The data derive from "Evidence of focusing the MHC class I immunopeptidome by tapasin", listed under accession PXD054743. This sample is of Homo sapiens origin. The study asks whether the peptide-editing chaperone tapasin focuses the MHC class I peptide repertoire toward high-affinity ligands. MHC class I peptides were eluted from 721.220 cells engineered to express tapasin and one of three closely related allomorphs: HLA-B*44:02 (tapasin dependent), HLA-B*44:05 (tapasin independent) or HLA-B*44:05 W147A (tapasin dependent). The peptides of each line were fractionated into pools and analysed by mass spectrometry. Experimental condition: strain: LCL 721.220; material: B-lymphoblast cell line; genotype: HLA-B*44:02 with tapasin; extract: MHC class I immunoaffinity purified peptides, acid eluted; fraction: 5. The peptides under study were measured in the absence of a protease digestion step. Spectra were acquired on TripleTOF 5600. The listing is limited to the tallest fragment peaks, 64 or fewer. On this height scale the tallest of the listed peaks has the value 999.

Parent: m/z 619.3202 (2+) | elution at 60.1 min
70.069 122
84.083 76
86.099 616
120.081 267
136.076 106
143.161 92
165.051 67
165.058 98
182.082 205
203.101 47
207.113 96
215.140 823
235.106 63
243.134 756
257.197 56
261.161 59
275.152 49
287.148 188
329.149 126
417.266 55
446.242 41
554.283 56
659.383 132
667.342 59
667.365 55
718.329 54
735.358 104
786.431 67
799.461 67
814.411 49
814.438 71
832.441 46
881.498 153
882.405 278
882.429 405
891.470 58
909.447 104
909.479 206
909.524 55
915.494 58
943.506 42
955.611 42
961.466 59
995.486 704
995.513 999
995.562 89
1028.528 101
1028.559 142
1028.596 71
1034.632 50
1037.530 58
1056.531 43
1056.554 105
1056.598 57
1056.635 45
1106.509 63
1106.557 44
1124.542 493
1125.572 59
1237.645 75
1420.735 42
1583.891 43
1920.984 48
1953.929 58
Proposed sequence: IEIFRYSFY [very high]
Mods: none | Calculated mass: 1236.6179 Da | Cleavages seen: 7 of 8 | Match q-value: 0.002 | Source protein: Very-long-chain (3R)-3-hydroxyacyl-CoA dehydratase 3 (HACD3, Q9P035) | Species: Homo sapiens | Measured neutral mass: 1236.626 Da | Order not shown by the fragments: Y6-S7
Matched peaks:
imm L/I: 86.099
imm F: 120.081
imm Y: 136.076
y1+: 182.082
internal-SF-CO: 207.113
a2+: 215.140
internal-SF: 235.106
b2+: 243.134
internal-IF: 261.161
y2+: 329.149
b7-H2O++: 446.242
b5+: 659.383
y5-NH3+: 718.329
y5+: 735.358
y6+: 882.405
b7-H2O+: 891.470
b7+: 909.479
y7+: 995.486
a8+: 1028.559
b8+: 1056.554
y8-H2O+: 1106.509
y8+: 1124.542